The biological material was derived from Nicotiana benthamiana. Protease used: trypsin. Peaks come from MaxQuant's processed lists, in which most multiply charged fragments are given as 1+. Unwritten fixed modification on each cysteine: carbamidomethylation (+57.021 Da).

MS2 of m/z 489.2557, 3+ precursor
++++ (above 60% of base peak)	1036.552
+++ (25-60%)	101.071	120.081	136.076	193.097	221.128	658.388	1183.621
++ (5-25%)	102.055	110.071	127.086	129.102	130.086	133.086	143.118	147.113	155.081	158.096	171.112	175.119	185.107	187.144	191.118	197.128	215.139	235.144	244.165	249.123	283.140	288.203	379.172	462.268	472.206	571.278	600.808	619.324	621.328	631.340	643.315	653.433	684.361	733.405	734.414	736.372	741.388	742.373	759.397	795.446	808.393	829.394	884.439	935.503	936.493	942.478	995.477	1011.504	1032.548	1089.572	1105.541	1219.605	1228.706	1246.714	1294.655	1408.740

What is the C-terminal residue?
R = arginine.

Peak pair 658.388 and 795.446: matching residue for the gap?
A residue mass of 137.059, that of histidine (H), matches the observed gap of 137.058.

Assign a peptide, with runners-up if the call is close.
GPQFPGSHPVSLSR
How sure: 0.99
Also possible: none in contention

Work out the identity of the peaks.
| m/z | ion |
|---|---|
| 101.071 | Imm-Q |
| 110.071 | Imm-H |
| 120.081 | Imm-F |
| 127.086 | a2 |
| 155.081 | b2 |
| 175.119 | y1 |
| 283.140 | b3 |
| 379.172 | PGSH internal |
| 462.268 | y4 |
| 658.388 | y6 |
| 795.446 | y7 |
| 1036.552 | y10 |
| 1183.621 | y11 |
| 1294.655 | y12-17 |
| 1408.740 | y13 |

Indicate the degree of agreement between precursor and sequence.
That is an error of -1.4 ppm, since the calculated m/z is 489.2564.

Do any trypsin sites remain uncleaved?
No missed sites.

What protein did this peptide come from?
mRNA guanylyltransferase (LOC104248191, A0A1U7YVA3, Nicotiana sylvestris), residues 347 to 360 (other genes whose proteins hold it: 2).